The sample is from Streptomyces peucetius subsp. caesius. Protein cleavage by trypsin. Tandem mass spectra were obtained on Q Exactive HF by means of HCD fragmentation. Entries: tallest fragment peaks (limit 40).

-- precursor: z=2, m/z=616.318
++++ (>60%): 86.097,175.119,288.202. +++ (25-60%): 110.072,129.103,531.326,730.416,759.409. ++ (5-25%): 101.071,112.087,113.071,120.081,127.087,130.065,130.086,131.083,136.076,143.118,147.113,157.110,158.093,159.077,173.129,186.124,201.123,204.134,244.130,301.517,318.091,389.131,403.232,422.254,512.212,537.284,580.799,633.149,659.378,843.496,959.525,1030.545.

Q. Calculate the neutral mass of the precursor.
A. 1230.621 Da, i.e. (m/z − 1.00728) × 2.

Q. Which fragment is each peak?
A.
86.097 imm(L/I)
101.071 imm(Q)
112.087 imm(R-NH3)
131.083 a(2)
157.110 y(1)-H2O
158.093 y(1)-NH3
159.077 b(2)
175.119 y(1)
318.091 internal SDD
389.131 b(4)
403.232 y(3)
422.254 y(7)^2
531.326 y(4)
537.284 y(9)^2
580.799 y(10)^2
659.378 y(5)
730.416 y(6)
843.496 y(7)

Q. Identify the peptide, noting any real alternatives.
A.
1. ASDDLAQKLDR (confidence 99%)

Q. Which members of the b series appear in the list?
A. b2 and b4.